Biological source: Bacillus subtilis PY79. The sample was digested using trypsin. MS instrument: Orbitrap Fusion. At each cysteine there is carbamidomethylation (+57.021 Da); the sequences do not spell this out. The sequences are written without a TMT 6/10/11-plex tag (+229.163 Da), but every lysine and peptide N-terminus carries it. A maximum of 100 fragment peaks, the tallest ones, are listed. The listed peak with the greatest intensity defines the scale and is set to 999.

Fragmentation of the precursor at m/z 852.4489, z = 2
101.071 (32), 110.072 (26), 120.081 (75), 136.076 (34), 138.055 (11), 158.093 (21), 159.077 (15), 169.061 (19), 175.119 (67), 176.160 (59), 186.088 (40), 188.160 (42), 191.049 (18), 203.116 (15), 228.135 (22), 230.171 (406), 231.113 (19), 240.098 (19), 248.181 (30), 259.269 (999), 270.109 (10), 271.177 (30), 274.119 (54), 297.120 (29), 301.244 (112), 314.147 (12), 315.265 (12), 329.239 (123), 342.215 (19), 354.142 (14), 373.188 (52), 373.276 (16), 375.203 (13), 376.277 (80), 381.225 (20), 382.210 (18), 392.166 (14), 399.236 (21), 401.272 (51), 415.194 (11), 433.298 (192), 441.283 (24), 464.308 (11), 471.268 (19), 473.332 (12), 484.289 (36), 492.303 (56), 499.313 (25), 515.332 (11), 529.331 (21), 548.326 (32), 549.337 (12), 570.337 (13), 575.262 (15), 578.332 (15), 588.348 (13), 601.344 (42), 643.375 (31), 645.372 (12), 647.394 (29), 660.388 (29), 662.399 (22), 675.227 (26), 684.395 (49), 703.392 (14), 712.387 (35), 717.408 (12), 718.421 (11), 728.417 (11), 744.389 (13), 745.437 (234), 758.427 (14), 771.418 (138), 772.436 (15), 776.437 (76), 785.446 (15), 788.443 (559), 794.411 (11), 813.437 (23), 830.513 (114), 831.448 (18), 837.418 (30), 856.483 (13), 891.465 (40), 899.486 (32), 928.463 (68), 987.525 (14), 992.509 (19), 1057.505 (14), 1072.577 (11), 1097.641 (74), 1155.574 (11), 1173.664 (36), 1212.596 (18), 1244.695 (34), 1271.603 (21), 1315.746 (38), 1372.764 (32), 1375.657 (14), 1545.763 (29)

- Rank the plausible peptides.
  VYGYTN(deam)EVDGK (99%)

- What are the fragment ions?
  376.277 y1
433.298 y2
548.326 y3
647.394 y4
776.437 y5
891.465 y6
992.509 y7
1155.574 y8
1212.596 y9
1375.657 y10
329.239 b1
492.303 b2
712.387 b4
813.437 b5
928.463 b6
1057.505 b7
1271.603 b9
758.427 y5-H2O
301.244 a1
464.308 a2
684.395 a4
785.446 a5
136.076 Y immonium
230.171 tag ion

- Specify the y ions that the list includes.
  y1, y2, y3, y4, y5, y6, y7, y8, y9 and y10.

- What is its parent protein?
  Riboflavin biosynthesis protein RibBA (ribBA, P17620), residues 221 to 231.

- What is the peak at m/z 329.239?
  mz=329.239; ion=b1; description=the first residue (V), charge 1+